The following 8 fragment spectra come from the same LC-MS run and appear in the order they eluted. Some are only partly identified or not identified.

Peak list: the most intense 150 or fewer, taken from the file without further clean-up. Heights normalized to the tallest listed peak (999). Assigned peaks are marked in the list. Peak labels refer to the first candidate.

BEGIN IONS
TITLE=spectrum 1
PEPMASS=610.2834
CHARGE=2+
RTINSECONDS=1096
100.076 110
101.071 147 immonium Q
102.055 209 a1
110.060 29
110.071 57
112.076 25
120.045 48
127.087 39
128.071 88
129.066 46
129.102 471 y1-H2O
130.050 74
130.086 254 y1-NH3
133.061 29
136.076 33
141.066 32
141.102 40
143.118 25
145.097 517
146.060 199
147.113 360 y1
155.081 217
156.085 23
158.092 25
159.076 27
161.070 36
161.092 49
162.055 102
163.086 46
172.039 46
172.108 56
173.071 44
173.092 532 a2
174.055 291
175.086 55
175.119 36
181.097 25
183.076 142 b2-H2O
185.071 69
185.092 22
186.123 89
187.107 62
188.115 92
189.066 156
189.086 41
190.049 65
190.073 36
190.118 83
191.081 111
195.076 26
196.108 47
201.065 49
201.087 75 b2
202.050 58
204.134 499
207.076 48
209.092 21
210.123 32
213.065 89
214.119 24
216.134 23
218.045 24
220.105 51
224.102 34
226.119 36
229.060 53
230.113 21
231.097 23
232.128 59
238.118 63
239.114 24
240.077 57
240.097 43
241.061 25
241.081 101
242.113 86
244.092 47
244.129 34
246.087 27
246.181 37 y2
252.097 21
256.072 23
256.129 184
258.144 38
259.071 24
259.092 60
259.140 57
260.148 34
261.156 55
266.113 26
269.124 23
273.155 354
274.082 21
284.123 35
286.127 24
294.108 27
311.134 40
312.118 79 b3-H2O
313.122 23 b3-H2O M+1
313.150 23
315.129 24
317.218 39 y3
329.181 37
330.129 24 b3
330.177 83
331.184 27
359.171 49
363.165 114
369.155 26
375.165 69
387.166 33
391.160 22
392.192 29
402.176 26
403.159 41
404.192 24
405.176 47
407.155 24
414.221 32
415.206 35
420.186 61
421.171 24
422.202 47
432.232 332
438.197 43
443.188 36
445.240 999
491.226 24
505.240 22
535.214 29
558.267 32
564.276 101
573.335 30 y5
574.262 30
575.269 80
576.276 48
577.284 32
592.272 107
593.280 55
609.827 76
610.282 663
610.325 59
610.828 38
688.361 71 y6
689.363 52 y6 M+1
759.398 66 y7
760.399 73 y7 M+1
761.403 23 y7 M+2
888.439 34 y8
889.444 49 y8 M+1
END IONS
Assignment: EAEEADQQAVK via the M+2 peak
Match confidence: 85%
Monoisotopic mass: 1216.5572 Da
Protein: Bm4766 (bma-teg-4, A0A0J9Y9F1)
Organism: Brugia malayi

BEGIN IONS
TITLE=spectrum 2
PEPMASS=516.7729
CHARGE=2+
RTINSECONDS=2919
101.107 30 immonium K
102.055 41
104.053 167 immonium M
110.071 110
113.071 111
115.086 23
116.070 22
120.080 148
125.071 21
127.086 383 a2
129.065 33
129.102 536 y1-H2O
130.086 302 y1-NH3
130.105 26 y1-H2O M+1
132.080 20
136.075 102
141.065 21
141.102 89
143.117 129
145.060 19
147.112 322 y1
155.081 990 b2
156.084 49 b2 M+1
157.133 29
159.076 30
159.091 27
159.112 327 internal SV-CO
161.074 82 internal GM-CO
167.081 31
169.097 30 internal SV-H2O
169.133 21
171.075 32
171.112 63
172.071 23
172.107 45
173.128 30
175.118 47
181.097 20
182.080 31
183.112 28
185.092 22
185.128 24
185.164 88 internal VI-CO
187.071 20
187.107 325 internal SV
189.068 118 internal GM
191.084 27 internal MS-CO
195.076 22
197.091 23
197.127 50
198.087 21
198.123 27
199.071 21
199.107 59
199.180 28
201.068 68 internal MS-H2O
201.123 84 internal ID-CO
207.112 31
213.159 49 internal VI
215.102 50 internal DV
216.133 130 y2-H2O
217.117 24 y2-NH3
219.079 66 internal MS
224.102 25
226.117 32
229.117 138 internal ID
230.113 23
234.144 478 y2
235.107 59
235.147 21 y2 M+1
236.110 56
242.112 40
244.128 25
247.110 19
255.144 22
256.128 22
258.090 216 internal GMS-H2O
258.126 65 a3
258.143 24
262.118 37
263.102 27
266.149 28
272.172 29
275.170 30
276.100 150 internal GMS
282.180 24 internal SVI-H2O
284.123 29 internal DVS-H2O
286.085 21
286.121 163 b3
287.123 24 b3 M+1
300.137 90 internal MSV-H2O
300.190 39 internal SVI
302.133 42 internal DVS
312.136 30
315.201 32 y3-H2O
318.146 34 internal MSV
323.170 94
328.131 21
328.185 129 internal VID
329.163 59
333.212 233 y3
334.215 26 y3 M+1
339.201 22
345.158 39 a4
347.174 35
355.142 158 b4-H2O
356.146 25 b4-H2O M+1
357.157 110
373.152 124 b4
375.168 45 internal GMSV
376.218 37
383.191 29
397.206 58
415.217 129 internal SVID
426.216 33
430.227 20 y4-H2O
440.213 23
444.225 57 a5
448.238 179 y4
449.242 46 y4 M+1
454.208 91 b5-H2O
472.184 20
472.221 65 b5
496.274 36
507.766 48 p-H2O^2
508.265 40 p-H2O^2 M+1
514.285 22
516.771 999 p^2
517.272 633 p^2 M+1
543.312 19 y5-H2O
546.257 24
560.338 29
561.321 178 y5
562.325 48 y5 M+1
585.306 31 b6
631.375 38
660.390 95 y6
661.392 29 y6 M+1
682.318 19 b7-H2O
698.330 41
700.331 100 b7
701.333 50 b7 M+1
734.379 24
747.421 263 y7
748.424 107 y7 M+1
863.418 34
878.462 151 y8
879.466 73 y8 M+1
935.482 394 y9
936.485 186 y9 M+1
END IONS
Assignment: PGMSVIDVSK
Match confidence: 99%
Monoisotopic mass: 1031.5321 Da
Precursor error: -0.9 ppm

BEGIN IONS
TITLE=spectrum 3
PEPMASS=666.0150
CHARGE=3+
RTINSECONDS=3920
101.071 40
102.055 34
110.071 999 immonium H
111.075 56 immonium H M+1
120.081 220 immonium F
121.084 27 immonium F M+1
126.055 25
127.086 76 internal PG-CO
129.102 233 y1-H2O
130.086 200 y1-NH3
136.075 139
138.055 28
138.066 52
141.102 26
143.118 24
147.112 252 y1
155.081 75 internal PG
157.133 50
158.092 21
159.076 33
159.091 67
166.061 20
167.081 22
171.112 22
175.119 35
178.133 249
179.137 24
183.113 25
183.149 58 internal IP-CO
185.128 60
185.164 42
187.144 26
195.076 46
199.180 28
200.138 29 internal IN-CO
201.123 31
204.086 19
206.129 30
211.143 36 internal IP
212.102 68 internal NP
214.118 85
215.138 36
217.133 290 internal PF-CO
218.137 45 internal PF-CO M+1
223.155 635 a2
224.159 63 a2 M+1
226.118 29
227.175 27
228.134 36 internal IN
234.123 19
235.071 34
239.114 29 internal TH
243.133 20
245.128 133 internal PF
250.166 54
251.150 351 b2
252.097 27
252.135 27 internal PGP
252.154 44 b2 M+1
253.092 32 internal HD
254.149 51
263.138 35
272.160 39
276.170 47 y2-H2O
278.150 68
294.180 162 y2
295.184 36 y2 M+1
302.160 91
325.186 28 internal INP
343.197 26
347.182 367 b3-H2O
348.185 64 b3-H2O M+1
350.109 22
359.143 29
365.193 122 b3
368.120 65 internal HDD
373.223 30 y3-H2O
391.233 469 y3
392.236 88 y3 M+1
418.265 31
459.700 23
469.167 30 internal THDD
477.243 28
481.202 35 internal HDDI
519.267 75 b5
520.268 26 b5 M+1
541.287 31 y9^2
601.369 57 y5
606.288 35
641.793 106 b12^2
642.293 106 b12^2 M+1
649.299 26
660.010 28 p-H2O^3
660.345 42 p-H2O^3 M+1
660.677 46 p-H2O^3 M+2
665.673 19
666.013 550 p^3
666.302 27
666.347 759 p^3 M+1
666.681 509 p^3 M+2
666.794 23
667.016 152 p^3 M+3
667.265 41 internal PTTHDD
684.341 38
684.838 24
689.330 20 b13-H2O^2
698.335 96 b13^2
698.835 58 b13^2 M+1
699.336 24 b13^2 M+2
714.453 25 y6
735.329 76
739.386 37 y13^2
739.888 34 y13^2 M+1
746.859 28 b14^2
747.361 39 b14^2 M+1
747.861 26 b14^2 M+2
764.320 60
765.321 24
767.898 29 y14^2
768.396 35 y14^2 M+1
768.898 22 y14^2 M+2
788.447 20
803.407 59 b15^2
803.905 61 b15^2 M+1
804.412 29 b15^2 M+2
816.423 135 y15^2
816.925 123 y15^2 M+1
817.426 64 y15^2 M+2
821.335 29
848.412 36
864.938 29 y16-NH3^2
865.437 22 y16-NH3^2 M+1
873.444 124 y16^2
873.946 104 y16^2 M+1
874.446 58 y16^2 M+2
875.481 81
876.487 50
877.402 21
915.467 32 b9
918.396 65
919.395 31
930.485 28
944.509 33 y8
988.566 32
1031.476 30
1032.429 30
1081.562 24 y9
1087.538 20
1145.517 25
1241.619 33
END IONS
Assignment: HINPGPPTTHDDIPIPFK
Match confidence: 99%
Monoisotopic mass: 1995.0214 Da
Precursor error: +0.9 ppm
Protein: BMA-WAH-1 (bma-wah-1, A0A0K0JQ16)
Organism: Brugia malayi

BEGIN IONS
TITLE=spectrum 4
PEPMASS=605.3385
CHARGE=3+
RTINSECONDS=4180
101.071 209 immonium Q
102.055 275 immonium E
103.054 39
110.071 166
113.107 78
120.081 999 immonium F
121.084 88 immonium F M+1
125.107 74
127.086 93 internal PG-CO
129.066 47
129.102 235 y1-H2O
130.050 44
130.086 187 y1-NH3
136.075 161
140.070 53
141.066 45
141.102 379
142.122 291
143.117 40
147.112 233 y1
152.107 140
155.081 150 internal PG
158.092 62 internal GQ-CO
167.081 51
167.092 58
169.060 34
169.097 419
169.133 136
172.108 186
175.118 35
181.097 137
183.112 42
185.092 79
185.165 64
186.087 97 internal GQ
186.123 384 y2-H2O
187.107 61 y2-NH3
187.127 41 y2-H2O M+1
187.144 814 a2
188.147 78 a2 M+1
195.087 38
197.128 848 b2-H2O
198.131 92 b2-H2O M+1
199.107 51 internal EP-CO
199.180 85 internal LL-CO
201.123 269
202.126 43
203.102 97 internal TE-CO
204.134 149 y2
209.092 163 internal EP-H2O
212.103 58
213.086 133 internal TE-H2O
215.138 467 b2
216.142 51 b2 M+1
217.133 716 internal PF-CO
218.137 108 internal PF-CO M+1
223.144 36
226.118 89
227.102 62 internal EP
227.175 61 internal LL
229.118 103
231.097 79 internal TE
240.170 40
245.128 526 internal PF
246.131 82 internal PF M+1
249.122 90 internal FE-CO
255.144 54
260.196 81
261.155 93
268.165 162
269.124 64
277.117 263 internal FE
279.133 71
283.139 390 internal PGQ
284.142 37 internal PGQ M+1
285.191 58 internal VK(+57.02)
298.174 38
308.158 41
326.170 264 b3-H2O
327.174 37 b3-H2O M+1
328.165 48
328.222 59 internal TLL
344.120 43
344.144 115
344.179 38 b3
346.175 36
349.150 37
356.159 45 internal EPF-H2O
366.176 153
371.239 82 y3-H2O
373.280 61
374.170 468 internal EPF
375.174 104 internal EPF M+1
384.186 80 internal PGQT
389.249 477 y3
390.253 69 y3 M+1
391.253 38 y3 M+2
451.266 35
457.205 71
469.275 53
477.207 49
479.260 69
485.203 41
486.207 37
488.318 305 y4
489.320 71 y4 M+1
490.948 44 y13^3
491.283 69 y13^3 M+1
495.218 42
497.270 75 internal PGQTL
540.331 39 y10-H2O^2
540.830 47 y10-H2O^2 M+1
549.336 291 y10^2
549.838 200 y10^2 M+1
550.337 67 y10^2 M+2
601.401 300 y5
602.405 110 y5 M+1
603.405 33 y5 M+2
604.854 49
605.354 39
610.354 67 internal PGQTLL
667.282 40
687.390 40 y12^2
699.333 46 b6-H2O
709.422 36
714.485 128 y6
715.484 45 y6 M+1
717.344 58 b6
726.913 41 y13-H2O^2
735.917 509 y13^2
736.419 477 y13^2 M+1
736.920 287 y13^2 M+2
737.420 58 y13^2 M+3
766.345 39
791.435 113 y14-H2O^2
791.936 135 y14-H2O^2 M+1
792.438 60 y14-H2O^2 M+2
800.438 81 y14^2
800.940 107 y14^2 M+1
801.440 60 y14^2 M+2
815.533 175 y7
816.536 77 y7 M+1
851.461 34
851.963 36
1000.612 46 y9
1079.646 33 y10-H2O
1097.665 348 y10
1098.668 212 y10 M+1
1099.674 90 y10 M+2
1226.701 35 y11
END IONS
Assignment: LTEPFEPGQTLLVK(+57.02)GK
Match confidence: 75%

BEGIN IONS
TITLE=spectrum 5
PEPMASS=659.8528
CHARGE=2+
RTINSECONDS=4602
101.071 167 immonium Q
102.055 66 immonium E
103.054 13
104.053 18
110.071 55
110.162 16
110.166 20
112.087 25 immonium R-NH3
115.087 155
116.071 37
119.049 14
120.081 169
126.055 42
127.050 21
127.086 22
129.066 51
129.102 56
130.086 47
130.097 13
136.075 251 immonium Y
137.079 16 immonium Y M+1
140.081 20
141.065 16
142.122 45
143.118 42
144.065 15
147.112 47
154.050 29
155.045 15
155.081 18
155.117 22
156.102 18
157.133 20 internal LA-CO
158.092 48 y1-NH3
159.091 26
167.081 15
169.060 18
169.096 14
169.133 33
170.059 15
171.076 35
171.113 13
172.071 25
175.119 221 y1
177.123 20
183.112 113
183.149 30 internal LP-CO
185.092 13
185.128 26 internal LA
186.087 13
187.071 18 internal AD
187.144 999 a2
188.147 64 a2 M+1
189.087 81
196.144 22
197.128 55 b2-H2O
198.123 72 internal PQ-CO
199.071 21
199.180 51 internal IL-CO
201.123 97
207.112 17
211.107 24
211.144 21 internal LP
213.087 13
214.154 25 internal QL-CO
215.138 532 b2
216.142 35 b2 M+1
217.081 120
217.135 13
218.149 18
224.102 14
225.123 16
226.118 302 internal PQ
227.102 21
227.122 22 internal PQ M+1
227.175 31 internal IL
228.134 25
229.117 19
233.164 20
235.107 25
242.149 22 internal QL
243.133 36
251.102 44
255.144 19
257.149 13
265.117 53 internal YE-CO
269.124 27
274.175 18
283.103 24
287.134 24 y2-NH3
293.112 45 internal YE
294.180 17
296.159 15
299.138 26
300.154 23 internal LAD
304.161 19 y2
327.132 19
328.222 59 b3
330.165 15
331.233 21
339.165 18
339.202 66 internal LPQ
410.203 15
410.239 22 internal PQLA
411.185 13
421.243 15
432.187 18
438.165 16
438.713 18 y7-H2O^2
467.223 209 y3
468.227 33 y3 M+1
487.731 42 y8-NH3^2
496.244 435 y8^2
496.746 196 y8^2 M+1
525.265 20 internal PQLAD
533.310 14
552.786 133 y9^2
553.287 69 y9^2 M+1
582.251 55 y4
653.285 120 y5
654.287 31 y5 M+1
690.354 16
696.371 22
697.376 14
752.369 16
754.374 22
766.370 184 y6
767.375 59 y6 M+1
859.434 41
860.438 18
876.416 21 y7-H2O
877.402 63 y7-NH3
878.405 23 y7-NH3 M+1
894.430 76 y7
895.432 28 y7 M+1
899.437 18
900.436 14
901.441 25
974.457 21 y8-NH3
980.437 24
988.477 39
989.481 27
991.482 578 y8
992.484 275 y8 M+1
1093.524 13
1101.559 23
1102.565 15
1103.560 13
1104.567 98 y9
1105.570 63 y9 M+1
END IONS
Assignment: TILPQLADYER
Match confidence: 99%
Monoisotopic mass: 1317.6929 Da
Precursor error: -1.4 ppm
Protein: 1810034M08Rik protein, putative (Bm6162, A0A0H5S2X3)
Organism: Brugia malayi

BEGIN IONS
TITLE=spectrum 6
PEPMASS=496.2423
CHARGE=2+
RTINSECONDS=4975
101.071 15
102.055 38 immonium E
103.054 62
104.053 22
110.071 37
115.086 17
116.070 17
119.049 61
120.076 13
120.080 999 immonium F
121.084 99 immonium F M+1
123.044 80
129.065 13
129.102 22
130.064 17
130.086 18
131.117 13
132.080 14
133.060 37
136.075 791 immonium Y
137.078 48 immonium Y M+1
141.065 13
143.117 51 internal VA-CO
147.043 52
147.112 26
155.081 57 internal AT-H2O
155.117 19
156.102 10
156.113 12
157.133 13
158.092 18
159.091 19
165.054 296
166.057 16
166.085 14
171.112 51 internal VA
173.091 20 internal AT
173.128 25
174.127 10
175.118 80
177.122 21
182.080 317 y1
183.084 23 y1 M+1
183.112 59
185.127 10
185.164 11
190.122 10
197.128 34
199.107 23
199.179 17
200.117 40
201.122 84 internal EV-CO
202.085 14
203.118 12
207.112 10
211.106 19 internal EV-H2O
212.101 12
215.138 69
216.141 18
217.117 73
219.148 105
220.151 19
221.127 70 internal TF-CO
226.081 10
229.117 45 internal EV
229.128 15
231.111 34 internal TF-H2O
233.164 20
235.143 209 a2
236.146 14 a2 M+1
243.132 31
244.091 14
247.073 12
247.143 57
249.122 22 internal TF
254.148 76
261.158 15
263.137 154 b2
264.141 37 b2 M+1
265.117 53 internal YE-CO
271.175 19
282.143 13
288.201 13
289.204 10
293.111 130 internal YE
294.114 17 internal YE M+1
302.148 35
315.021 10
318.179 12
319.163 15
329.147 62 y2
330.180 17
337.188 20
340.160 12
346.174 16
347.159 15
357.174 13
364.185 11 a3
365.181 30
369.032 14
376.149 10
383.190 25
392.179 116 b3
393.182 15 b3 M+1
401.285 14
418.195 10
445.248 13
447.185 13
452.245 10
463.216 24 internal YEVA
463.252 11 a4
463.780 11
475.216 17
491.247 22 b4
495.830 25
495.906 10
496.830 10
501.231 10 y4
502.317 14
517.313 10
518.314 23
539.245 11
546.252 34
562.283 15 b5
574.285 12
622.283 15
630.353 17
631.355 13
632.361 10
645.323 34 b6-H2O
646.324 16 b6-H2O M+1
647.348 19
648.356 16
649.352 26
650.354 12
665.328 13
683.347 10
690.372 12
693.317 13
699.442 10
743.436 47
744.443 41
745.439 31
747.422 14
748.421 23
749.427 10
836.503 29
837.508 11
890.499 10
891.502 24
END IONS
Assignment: VYEVATFY
Match confidence: 98%
Monoisotopic mass: 990.4698 Da
Precursor error: +0.2 ppm
Protein: Bm4310 (Bm4310, A0A0H5RZR5)
Organism: Brugia malayi

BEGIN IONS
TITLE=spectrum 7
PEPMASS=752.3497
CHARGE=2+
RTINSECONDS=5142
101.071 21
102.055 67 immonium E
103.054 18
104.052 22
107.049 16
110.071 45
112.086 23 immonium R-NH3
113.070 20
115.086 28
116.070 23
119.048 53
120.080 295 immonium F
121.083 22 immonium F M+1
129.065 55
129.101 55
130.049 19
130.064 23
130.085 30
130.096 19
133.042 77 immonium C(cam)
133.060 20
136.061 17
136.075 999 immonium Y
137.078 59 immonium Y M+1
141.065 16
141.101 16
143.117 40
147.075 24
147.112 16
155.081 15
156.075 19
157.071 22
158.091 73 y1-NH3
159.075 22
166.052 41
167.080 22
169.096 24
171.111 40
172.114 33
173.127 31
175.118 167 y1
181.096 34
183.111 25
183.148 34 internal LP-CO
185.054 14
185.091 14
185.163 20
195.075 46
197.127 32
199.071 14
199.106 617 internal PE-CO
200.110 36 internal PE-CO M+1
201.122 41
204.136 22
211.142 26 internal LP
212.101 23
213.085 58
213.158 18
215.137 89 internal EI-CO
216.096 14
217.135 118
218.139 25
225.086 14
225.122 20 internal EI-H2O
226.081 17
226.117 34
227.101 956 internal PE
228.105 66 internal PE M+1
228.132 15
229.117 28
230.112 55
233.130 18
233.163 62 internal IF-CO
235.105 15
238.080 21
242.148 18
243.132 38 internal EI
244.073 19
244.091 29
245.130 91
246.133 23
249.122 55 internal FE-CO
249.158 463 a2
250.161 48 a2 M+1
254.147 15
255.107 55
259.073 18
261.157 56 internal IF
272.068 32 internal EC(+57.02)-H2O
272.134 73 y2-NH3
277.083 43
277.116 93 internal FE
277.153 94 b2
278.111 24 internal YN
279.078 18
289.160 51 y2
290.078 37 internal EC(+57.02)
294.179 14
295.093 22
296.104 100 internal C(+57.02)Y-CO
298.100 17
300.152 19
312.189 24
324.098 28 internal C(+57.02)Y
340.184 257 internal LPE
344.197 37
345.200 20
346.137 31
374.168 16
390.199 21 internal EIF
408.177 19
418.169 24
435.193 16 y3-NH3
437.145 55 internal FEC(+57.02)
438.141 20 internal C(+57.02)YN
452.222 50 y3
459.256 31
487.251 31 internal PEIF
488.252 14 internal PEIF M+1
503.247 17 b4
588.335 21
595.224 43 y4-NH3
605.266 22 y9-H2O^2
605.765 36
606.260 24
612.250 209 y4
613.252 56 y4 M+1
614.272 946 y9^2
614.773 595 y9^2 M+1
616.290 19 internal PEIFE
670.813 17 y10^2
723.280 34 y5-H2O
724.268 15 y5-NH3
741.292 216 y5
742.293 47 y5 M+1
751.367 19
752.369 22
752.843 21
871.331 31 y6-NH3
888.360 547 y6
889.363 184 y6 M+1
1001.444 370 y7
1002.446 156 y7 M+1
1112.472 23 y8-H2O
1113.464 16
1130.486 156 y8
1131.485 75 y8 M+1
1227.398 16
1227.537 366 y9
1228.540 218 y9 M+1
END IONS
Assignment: YLPEIFEC(+57.02)YNR
Match confidence: 99%
Monoisotopic mass: 1502.6864 Da
Precursor error: -1.0 ppm

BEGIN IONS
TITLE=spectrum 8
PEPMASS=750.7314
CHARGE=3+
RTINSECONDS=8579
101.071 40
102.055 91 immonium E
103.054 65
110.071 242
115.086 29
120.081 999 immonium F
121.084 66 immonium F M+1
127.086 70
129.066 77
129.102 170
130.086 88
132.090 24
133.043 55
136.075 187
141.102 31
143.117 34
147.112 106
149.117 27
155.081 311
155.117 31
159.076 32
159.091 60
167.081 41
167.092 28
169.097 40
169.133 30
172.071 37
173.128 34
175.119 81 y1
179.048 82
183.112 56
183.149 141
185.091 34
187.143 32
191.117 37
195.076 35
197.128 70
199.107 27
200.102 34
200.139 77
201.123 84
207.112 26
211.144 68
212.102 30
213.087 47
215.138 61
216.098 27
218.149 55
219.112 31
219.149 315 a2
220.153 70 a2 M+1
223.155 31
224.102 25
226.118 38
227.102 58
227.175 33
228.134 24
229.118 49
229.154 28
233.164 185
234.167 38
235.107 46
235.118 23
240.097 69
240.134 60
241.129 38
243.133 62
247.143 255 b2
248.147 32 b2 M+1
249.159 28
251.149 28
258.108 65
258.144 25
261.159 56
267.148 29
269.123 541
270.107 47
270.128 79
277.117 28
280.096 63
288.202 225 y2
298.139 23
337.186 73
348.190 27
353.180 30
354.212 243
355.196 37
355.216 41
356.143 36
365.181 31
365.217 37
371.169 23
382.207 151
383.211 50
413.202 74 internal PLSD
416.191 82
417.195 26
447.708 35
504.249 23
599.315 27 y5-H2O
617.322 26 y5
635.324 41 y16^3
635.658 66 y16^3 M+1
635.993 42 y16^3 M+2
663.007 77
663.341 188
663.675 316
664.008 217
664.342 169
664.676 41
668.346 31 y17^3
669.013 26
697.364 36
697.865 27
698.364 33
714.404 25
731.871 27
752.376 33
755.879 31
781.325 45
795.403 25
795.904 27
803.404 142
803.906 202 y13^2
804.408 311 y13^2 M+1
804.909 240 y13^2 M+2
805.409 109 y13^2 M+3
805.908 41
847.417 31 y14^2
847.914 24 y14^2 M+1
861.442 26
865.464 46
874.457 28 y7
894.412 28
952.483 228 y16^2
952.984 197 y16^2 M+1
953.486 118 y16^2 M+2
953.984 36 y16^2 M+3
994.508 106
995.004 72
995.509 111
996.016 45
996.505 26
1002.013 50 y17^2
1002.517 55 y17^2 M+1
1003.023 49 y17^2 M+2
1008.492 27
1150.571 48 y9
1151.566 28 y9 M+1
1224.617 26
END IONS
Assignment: FVVPLSDIEVFEKEDVDLR via the M+1 peak
Match confidence: 75%

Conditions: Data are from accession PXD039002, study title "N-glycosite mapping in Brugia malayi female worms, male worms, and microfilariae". The sample under study is from Brugia malayi. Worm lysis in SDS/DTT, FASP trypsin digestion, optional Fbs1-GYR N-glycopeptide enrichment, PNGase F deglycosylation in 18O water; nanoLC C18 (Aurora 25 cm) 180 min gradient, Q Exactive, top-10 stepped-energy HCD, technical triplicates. The sample: material: microfilariae; time: microfilariae; treatment: PNGase F deglycosylation in 18O water; extract: total tryptic peptides (no enrichment). The digest was prepared with trypsin. MS instrument: Q Exactive | fragmentation: HCD.